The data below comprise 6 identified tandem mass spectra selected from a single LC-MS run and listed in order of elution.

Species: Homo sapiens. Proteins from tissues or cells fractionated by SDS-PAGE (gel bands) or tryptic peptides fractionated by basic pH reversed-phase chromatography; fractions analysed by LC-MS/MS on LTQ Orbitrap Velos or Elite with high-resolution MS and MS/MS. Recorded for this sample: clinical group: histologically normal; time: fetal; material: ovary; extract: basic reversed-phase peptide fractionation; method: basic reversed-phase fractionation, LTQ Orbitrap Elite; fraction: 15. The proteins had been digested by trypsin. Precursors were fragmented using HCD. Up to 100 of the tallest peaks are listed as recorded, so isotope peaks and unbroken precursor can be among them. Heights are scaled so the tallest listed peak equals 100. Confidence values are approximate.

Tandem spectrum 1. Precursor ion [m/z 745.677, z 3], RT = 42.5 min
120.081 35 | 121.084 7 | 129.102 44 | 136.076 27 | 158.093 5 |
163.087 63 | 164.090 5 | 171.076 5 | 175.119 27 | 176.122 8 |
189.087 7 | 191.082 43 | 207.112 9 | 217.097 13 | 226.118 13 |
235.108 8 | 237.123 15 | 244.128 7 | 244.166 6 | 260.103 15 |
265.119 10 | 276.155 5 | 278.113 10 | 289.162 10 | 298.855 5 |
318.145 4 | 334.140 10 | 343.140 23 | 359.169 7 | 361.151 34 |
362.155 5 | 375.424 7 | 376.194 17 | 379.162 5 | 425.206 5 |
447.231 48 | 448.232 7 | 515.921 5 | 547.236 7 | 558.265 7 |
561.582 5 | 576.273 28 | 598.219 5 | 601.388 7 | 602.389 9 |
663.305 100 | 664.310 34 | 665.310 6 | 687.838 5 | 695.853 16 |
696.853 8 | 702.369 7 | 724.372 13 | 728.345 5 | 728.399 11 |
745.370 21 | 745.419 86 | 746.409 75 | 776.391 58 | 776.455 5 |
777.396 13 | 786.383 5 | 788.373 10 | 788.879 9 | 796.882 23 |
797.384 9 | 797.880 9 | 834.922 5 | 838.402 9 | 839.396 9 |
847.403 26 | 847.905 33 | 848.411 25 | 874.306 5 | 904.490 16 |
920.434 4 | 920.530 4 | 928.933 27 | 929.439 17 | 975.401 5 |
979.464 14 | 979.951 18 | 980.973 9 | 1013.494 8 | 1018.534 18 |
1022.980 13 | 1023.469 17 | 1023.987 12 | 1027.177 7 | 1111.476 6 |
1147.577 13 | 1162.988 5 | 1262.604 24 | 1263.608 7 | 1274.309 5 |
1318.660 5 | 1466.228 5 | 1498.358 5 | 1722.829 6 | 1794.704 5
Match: [+43.0058]-FSTYTSDKDENKLSEASGGR
Estimated confidence: 0.99
Also possible: none
Peaks accounted for: 120.081: F immonium, 121.084: F immonium isotope, 136.076: Y immonium, 158.093: y1-NH3, 163.087: a1, 164.090: a1 isotope, 171.076: int. ST-H2O, 175.119: y1, 176.122: y1 isotope, 189.087: int. ST, 191.082: b1, 237.123: int. TY-CO, 244.128: int. DK, 260.103: b2-H2O, 265.119: int. TY, 278.113: b2, 289.162: y3, 359.169: y4-NH3, 361.151: b3-H2O, 362.155: b3-H2O isotope, 376.194: y4, 379.162: b3, 447.231: y5, 448.232: y5 isotope, 558.265: y6-H2O, 576.273: y6, 663.305: y7, 664.310: y7 isotope, 665.310: y7 2nd isotope, 695.853: y13 2+, 776.391: y8, 777.396: y8 isotope, 788.373: y15-NH3 2+, 788.879: y15-NH3 2+ isotope, 796.882: y15 2+, 797.384: y15 2+ isotope, 797.880: y15 2+ 2nd isotope, 838.402: y16-H2O 2+, 847.403: y16 2+, 847.905: y16 2+ isotope, 848.411: y16 2+ 2nd isotope, 904.490: y9, 920.434: y17-NH3 2+, 928.933: y17 2+, 929.439: y17 2+ isotope, 979.464: y18 2+, 1018.534: y10, 1022.980: y19 2+, 1147.577: y11, 1262.604: y12, 1263.608: y12 isotope

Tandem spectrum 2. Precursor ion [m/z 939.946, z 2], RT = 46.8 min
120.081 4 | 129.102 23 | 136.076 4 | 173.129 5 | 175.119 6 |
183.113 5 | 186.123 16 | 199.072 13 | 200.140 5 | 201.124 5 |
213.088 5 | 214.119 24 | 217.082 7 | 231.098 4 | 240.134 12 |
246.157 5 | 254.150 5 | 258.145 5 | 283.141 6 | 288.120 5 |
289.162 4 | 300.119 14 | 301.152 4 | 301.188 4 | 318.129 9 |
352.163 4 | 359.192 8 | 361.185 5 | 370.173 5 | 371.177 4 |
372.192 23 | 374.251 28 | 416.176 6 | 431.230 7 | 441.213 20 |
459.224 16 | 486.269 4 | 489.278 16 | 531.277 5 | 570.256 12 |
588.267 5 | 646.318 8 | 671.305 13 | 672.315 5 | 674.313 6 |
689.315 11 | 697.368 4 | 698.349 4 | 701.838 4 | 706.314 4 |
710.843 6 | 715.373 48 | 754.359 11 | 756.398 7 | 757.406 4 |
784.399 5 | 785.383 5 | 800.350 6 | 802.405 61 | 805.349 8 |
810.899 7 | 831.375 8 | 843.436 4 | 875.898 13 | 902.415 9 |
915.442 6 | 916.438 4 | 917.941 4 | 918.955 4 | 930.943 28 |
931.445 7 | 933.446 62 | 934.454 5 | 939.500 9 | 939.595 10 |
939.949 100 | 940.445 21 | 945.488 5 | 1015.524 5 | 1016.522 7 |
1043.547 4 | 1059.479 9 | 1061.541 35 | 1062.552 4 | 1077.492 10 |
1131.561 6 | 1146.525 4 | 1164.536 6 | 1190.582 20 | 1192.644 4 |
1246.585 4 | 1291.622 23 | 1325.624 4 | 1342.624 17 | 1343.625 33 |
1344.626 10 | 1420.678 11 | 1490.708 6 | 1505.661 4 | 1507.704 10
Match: [-17.0265]-QFLSETEKMSPEDRAK
Estimated confidence: 0.99
Also possible: none
Peaks accounted for: 120.081: F immonium, 129.102: y1-H2O, 199.072: int. SE-H2O, 200.140: y2-H2O, 201.124: y2-NH3, 213.088: int. ET-H2O, 217.082: int. SE, 231.098: int. ET, 240.134: int. EK-H2O, 258.145: int. EK, 300.119: int. SET-H2O, 318.129: int. SET, 359.192: int. TEK, 372.192: b3, 374.251: y3, 431.230: a4, 441.213: b4-H2O, 459.224: b4, 489.278: y4, 531.277: y9 2+, 570.256: b5-H2O, 588.267: b5, 646.318: y11 2+, 671.305: b6-H2O, 689.315: b6, 697.368: y6-H2O, 698.349: y6-NH3, 701.838: y12-H2O 2+, 710.843: y12 2+, 715.373: y6, 754.359: y13 2+, 784.399: y7-H2O, 785.383: y7-NH3, 800.350: b7-H2O, 802.405: y7, 810.899: y14 2+, 831.375: b14 2+, 915.442: y8-H2O, 916.438: y8-H2O isotope, 930.943: prec-H2O 2+, 931.445: prec-H2O 2+ isotope, 933.446: y8, 934.454: y8 isotope, 939.949: prec 2+, 940.445: prec 2+ isotope, 1059.479: b9-H2O, 1061.541: y9, 1062.552: y9 isotope, 1077.492: b9, 1146.525: b10-H2O, 1190.582: y10, 1291.622: y11, 1420.678: y12, 1505.661: b13, 1507.704: y13

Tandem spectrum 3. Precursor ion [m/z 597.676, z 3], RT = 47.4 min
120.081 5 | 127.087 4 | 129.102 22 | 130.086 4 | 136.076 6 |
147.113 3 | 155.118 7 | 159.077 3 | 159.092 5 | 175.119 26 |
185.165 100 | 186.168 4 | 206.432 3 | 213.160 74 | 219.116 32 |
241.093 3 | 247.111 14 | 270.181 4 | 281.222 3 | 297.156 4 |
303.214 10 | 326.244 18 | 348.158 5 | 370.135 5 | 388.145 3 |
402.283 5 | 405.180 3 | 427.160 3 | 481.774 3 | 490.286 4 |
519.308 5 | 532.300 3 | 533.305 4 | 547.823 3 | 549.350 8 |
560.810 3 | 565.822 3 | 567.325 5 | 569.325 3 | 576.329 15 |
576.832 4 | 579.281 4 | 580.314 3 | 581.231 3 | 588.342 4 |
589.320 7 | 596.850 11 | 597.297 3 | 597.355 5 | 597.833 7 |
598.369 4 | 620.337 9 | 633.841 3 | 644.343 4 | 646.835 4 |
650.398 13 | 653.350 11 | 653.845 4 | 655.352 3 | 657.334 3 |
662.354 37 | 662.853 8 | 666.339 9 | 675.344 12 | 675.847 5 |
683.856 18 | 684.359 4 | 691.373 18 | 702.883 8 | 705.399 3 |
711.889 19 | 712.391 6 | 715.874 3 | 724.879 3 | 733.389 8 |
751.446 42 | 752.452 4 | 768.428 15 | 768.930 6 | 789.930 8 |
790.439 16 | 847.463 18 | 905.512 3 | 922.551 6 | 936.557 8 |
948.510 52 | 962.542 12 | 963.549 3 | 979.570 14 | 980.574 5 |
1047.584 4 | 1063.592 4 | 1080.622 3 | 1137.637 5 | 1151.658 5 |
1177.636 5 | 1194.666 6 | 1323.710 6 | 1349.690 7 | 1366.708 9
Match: LVLVGDGGTGK[+43.0058]TTFVKR
Estimated confidence: 0.98
Also possible: none
Peaks accounted for: 120.081: F immonium, 159.077: int. GT, 175.119: y1, 185.165: a2, 186.168: a2 isotope, 213.160: b2, 270.181: int. LVG, 303.214: y2, 326.244: b3, 402.283: y3, 481.774: y8-NH3 2+, 490.286: y8 2+, 532.300: y9-NH3 2+, 549.350: y4, 560.810: y10-NH3 2+, 569.325: y10 2+, 589.320: y11-NH3 2+, 646.835: y12-NH3 2+, 650.398: y5, 655.352: y12 2+, 675.344: y13-NH3 2+, 675.847: y13-NH3 2+ isotope, 683.856: y13 2+, 684.359: y13 2+ isotope, 724.879: y14-NH3 2+, 733.389: y14 2+, 751.446: y6, 752.452: y6 isotope, 789.930: y15 2+, 905.512: y7-NH3, 922.551: y7, 962.542: y8-NH3, 963.549: y8-NH3 isotope, 979.570: y8, 980.574: y8 isotope, 1063.592: y9-NH3, 1080.622: y9, 1137.637: y10, 1177.636: y11-NH3, 1194.666: y11, 1349.690: y13-NH3, 1366.708: y13

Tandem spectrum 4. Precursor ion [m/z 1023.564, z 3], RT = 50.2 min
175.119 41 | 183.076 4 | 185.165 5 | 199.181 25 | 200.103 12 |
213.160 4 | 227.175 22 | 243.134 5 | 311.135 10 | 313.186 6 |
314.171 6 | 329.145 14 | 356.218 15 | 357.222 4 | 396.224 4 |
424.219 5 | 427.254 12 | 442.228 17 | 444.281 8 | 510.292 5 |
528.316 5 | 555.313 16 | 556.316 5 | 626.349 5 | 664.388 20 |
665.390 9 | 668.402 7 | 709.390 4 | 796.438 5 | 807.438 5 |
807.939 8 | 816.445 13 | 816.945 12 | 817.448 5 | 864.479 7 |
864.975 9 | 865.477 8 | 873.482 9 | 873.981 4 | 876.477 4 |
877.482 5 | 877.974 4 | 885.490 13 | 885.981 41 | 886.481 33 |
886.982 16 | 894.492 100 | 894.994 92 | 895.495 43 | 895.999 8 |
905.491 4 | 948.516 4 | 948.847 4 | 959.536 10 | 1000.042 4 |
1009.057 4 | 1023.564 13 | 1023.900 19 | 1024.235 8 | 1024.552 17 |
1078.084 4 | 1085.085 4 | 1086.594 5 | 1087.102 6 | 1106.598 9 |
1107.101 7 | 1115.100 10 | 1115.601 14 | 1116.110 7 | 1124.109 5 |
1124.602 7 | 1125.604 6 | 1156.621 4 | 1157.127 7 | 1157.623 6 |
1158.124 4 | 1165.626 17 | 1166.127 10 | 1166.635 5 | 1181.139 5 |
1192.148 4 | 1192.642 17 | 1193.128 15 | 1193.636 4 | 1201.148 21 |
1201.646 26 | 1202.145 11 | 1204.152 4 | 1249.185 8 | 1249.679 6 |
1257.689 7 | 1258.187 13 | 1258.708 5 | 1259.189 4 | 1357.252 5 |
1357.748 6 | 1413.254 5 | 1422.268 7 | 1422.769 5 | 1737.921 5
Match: LLEAQIATGGVIDPVHSHRVPVDVAYRR
Estimated confidence: 0.99
Also possible: none
Peaks accounted for: 175.119: y1, 185.165: int. VI-CO, 199.181: a2, 200.103: int. AQ, 213.160: int. VI, 227.175: b2, 243.134: int. LE, 311.135: int. EAQ-H2O, 313.186: int. AQI, 314.171: int. LEA, 329.145: int. EAQ, 356.218: b3, 357.222: b3 isotope, 427.254: b4, 442.228: int. LEAQ, 555.313: b5, 556.316: b5 isotope, 664.388: y5, 665.390: y5 isotope, 668.402: b6, 796.438: y13 2+, 807.939: b16 2+, 885.490: y15-H2O 2+, 885.981: y15-NH3 2+, 886.481: y15-NH3 2+ isotope, 886.982: y15-NH3 2+ 2nd isotope, 894.492: y15 2+, 894.994: y15 2+ isotope, 895.495: y15 2+ 2nd isotope, 895.999: y15 2+ 3rd isotope, 1000.042: y17-NH3 2+, 1023.564: prec 3+, 1023.900: prec 3+ isotope, 1024.235: prec 3+ 2nd isotope, 1078.084: y19-NH3 2+, 1086.594: y19 2+, 1087.102: y19 2+ isotope, 1106.598: y20-NH3 2+, 1107.101: y20-NH3 2+ isotope, 1115.100: y20 2+, 1115.601: y20 2+ isotope, 1116.110: y20 2+ 2nd isotope, 1156.621: y21-H2O 2+, 1157.127: y21-H2O 2+ isotope, 1157.623: y21-H2O 2+ 2nd isotope, 1158.124: y21-H2O 2+ 3rd isotope, 1165.626: y21 2+, 1166.127: y21 2+ isotope, 1166.635: y21 2+ 2nd isotope, 1192.148: y22-H2O 2+, 1192.642: y22-NH3 2+, 1201.148: y22 2+, 1201.646: y22 2+ isotope, 1202.145: y22 2+ 2nd isotope, 1249.185: y23-NH3 2+, 1249.679: y23-NH3 2+ isotope, 1257.689: y23 2+, 1258.187: y23 2+ isotope, 1413.254: y26-NH3 2+

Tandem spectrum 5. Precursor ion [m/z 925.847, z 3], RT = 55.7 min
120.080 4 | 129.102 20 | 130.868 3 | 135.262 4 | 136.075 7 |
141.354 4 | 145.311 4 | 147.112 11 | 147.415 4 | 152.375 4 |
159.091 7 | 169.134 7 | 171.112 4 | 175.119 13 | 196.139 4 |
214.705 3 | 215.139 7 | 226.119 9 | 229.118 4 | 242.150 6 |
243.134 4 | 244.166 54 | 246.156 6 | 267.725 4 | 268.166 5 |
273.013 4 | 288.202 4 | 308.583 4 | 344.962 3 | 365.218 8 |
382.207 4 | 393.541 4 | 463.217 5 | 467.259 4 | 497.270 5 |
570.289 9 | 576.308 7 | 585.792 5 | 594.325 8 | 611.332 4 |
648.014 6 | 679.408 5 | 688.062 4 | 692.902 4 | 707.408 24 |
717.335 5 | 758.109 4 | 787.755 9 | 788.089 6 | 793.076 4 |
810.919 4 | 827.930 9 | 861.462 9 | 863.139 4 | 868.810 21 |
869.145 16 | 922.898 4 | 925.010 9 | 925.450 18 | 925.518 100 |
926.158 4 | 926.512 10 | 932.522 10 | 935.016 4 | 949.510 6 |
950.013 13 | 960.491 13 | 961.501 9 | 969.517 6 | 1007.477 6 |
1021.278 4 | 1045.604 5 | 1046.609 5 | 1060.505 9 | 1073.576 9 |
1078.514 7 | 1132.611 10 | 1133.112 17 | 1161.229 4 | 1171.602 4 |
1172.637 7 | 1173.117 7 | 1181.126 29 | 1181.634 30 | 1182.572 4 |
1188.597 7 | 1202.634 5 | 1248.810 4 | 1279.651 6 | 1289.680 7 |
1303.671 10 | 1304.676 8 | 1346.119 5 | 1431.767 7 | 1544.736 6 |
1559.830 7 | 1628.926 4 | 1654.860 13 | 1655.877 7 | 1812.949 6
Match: VAPPGLTQIPQIQKTEISFRPNDPK as its M+1 isotope
Estimated confidence: 0.90
Also possible: none
Peaks accounted for: 120.080: F immonium, 129.102: y1-H2O, 147.112: y1, 171.112: b2, 244.166: y2, 268.166: b3, 365.218: b4, 467.259: int. QIPQ, 497.270: int. PGLTQ, 570.289: y5, 594.325: int. PPGLTQ, 868.810: y23 3+, 869.145: y23 3+ isotope, 925.518: prec 3+, 949.510: y16 2+, 950.013: y16 2+ isotope, 960.491: y8, 961.501: y8 isotope, 1073.576: y9, 1202.634: y10, 1303.671: y11, 1304.676: y11 isotope, 1431.767: y12, 1559.830: y13, 1654.860: y14-H2O, 1655.877: y14-H2O isotope

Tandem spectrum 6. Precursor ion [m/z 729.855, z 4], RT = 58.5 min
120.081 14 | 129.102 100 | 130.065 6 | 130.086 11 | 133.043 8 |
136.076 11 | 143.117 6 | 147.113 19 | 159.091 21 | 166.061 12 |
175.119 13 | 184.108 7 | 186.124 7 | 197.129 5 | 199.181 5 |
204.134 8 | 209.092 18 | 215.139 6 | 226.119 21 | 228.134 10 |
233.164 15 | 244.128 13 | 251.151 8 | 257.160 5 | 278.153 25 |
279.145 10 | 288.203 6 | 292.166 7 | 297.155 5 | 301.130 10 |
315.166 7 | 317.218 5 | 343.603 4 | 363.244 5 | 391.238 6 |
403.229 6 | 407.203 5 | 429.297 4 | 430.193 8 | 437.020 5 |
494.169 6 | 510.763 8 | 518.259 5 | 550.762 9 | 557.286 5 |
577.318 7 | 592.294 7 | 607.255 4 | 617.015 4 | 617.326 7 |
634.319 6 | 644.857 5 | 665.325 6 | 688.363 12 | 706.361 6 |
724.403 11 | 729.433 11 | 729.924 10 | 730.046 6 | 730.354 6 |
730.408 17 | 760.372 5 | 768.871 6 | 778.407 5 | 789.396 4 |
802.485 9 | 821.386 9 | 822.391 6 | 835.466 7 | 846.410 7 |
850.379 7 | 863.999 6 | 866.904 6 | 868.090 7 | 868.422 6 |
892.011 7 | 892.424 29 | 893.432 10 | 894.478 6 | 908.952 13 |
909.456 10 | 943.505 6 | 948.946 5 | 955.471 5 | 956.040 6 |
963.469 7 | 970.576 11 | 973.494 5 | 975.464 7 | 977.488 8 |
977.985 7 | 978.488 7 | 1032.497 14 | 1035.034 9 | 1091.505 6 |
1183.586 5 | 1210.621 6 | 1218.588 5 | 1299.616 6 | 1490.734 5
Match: DKADFC[+57.0215]IIHYAGKVDYKADEWLMK
Estimated confidence: 0.99
Also possible: none
Peaks accounted for: 120.081: F immonium, 129.102: y1-H2O, 130.086: y1-NH3, 133.043: C(cam) immonium, 136.076: Y immonium, 147.113: y1, 159.091: W immonium, 226.119: b2-H2O, 244.128: b2, 257.160: int. AGK, 278.153: y2, 297.155: b3-H2O, 315.166: b3, 391.238: y3, 430.193: b4, 494.169: int. ADFC[+57.0215], 510.763: y8 2+, 550.762: b9 2+, 577.318: y4, 592.294: y9 2+, 706.361: y5, 760.372: b13 2+, 821.386: y6, 822.391: y6 isotope, 850.379: b7, 868.090: y21 3+, 868.422: y21 3+ isotope, 892.424: y7, 893.432: y7 isotope, 908.952: y15 2+, 909.456: y15 2+ isotope, 948.946: b16 2+, 963.469: b8, 977.488: y16 2+, 977.985: y16 2+ isotope, 978.488: y16 2+ 2nd isotope, 1183.586: y9